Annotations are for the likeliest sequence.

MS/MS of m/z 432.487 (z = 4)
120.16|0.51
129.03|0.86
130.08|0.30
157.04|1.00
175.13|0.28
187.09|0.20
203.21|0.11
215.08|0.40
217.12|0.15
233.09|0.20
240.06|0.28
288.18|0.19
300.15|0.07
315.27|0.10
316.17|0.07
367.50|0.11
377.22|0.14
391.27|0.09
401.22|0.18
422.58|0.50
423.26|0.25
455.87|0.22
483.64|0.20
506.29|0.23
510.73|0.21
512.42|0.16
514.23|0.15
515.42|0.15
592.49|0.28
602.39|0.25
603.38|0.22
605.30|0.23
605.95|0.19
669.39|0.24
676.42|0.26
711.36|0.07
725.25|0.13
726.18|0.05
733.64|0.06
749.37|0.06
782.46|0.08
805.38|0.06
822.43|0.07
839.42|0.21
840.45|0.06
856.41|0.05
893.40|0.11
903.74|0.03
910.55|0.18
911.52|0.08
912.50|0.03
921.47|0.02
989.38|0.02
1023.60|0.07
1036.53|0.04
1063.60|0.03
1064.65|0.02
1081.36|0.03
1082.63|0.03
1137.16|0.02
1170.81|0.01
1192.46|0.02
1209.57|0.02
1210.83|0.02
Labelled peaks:
  422.58 y3
  839.42 y6
  910.55 y7
  455.87 y7^2
  1023.60 y8
  512.42 y8^2
  1209.57 y10
  605.30 y10^2
  669.39 y11^2
  288.18 b5^2
  129.03 y1-18
  822.43 y6-17
  233.09 a2
  676.42 a6
  725.25 y5 or y12-18^2
  120.16 immonium F
  840.45 y6 iso1
  911.52 y7 iso1
Best match: FLEKGELANFRFQK (very strong, 99%)
Monoisotopic mass: 1725.9202 Da
Precursor neutral mass: 1725.919 Da

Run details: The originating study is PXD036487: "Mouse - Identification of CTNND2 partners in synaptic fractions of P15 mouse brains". Organism(s): Mus musculus. The study seeks binding partners of the synaptic protein CTNND2 (delta-catenin) in developing synapses. Synaptic membrane fractions from postnatal day 15 mouse brains were immunoprecipitated with an anti-CTNND2 antibody or control rabbit IgG, and the bound proteins were identified by LC-MS/MS. Conditions of this sample: strain: Swiss; material: brain synaptic membrane fraction; time: postnatal day 15. The protease here was trypsin. Note that the data were acquired on Orbitrap Fusion with HCD fragmentation. Fragment masses are of low resolution, good to about 0.5 m/z.